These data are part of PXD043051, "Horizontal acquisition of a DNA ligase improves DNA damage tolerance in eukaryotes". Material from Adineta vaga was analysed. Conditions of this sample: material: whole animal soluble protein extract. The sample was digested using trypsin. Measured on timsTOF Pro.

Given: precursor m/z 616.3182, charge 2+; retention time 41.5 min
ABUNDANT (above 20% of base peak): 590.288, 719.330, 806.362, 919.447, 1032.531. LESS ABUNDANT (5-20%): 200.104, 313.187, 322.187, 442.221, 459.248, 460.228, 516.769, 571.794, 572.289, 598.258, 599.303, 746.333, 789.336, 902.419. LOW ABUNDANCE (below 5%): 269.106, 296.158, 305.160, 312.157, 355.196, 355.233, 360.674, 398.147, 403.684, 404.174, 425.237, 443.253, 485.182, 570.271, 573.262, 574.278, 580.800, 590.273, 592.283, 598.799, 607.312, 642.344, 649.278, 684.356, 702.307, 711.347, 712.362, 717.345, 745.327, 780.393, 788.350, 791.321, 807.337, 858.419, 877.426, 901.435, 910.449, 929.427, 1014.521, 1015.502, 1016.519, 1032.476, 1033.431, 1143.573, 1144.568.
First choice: AQILSEMHFR [0.99]
Monoisotopic mass: 1230.6179 Da; Mass error: +3.2 ppm; Explained intensity: 88%; Cleavages seen: 8 of 9; Stretches of unproven order: F9-R10
Peak annotations:
322.187  y2
459.248  y3
590.288  y4
719.330  y5
806.362  y6
403.684  y6++
919.447  y7
460.228  y7++
1032.531  y8
516.769  y8++
580.800  y9++
200.104  b2
313.187  b3
642.344  b6
910.449  b8
305.160  y2-NH3
442.221  y3-NH3
573.262  y4-NH3
702.307  y5-NH3
788.350  y6-H2O
789.336  y6-NH3
901.435  y7-H2O
902.419  y7-NH3
1014.521  y8-H2O
1015.502  y8-NH3
1143.573  y9-NH3
571.794  y9-H2O++
572.289  y9-NH3++
296.158  b3-NH3
607.312  precursor-H2O++
269.106  internal-MH
355.233  internal-QIL
398.147  internal-EMH
443.253  internal-ILSE
485.182  internal-SEMH
1144.568  y9-NH3 isotope